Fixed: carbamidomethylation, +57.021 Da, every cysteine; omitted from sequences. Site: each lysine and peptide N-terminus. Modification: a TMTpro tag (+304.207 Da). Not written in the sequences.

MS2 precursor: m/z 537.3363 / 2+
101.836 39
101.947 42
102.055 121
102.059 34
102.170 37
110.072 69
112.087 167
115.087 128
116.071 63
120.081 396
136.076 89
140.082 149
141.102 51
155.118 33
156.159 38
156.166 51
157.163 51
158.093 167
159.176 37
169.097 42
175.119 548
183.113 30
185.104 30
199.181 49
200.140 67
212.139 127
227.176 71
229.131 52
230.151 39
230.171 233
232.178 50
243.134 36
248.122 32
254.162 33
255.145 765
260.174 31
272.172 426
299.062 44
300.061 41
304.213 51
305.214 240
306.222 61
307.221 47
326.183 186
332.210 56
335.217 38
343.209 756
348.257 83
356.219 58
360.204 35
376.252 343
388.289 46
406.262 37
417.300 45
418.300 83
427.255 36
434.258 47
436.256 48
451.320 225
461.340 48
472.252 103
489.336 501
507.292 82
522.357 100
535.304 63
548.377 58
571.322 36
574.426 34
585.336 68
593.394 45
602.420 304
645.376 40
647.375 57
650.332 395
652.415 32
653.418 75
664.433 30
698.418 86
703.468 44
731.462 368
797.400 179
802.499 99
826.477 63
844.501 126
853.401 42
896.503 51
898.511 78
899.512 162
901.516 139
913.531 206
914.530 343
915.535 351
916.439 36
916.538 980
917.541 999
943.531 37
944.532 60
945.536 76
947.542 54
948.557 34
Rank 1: ALIEAPR
Reliability: firm, 99%
Mods: only the fixed ones
Molecular formula: C42[13C]7H85N11[15N]2O13
Mass error: +1.4 ppm
Matched intensity: 41%
Backbone bonds with an ion: 6 of 6
Observed mass: 1072.658 Da
Order taken from the database: none
Assignments:
y1 175.119
y2 272.172
y3 343.209
y4 472.252
y5 585.336
y6 698.418
b1 376.252
b2 489.336
b3 602.420
b4 731.462
b5 802.499
y1-NH3 158.093
y2-H2O 254.162
y2-NH3 255.145
y3-NH3 326.183
a1 348.257
a2 461.340
a3 574.426
a4 703.468
internal-LIE 356.219
internal-LIEA 427.255
imm E 102.055
imm R-NH3 112.087
cleaved tag 305.214

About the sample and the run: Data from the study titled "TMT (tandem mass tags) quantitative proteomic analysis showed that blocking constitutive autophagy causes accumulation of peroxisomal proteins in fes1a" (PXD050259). Sample species: Arabidopsis thaliana. The enzyme used for digestion was trypsin. Data were collected with HCD fragmentation on Q Exactive HF.